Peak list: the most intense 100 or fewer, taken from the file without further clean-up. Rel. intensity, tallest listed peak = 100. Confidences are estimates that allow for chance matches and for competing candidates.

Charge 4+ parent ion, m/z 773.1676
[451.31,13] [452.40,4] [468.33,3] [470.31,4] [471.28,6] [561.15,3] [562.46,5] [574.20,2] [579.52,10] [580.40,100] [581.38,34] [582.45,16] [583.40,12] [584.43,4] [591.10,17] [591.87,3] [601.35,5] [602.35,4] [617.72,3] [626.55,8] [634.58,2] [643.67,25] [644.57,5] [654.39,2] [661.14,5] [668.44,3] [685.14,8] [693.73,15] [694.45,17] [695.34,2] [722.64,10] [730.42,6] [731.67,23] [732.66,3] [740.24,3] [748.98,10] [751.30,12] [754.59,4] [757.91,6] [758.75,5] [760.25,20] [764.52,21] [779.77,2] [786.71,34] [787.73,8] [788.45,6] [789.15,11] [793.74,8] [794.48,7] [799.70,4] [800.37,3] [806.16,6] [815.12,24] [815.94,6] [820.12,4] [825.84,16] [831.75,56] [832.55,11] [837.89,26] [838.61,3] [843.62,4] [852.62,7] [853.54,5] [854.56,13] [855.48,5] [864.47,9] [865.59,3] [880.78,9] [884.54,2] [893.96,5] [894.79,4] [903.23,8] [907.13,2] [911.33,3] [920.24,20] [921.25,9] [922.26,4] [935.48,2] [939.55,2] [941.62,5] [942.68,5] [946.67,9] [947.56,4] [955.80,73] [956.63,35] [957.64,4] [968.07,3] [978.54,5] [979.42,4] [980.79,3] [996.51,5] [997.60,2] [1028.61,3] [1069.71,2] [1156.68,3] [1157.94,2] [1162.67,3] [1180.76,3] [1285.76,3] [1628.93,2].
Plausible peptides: {"(tmtpro)-YLSSVSSQETQGGPLAPMTGTIEK(tmtpro)": "99%"}
Mods: a TMTpro tag on the N-terminus and a TMTpro tag on K24
Calculated monoisotopic mass: 3088.6248 Da
Explained intensity: 42%
Bond coverage: 17 of 23
From protein: Methylcrotonoyl-CoA carboxylase subunit alpha, mitochondrial (MCCC1, Q96RQ3)
Residues: 636-659
What each peak is: 451.31 [y1]; 452.40 [y1 iso1]; 468.33 [b1]; 562.46 [y2-H2O]; 580.40 [y2]; 591.10 [y8^2+]; 668.44 [b3]; 731.67 [y11^2+]; 760.25 [y12^2+]; 786.71 [b12^2+]; 788.45 [y13^2+]; 794.48 [y4]; 815.12 [b13^2+]; 852.62 [y14^2+]; 854.56 [b5]; 855.48 [b5 iso1]; 903.23 [y15^2+]; 920.24 [b15^2+]; 941.62 [b6]; 946.67 [b16-H2O^2+]; 955.80 [b16^2+]; 1028.61 [b7]; 1069.71 [b18^2+]; 1156.68 [b8]; 1162.67 [y8-H2O]; 1180.76 [y8]; 1285.76 [b9]; 1628.93 [b13]

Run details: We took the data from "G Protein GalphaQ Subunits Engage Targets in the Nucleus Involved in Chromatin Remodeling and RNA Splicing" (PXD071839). The sample derives from Homo sapiens. Recorded for this sample: strain: HEK293A; material: cells; extract: streptavidin pulldown of biotinylated proteins; multiplexed conditions: Galphaq(Q209L)-TurboID, Galphaq(wild type)-TurboID, TurboID-CaaX control. Protein digestion was performed with trypsin. Spectra from Orbitrap Fusion, fragmentation method CID. Low-resolution MS/MS; allow 0.5 m/z on fragment masses.